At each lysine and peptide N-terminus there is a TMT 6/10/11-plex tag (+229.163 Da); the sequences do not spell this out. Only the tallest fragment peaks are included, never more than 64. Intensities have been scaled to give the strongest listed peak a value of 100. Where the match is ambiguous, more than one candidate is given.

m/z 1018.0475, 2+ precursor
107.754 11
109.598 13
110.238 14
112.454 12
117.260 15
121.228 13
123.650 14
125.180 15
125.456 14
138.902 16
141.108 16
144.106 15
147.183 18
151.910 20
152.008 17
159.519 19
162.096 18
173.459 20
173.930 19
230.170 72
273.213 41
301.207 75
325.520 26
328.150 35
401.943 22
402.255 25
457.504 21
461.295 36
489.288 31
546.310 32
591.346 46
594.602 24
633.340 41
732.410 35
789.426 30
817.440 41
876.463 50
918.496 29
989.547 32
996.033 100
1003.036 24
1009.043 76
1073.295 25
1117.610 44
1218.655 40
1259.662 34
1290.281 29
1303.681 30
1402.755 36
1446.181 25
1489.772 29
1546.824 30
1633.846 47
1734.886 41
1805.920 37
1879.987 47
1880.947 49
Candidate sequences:
* ATSGSVGSLQTPETITTR	near certain
Molecular formula: C82[13C]4H148N23[15N]O32
Monoisotopic mass: 2034.0796 Da
Explained intensity: 57%
Backbone bonds with an ion: 12 of 17
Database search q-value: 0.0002
Precursor neutral mass: 2034.080 Da
Ion assignments: {"y5": 591.346, "y7 +PE": 817.440, "y8 +T": 918.496, "y12": 1303.681, "y13 +V": 1402.755, "y14 +S": 1489.772, "y15 +G": 1546.824, "y16 +S": 1633.846, "y17 +T": 1734.886, "b1 +A": 301.207, "b2 +T": 402.255, "b3 +S": 489.288, "b4 +G": 546.310, "b5 +S": 633.340, "b6 +V": 732.410, "b7 +G": 789.426, "b8 +S": 876.463, "b9 +L": 989.547, "b10 +Q": 1117.610, "b11 +T": 1218.655, "a1": 273.213, "a3": 461.295, "parent-H2O²⁺": 1009.043, "int(TPE)": 328.150, "cleaved tag": 230.170}

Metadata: Taxon: Canis lupus familiaris. Proteolysis was carried out with trypsin. Acquired on Orbitrap Fusion Lumos.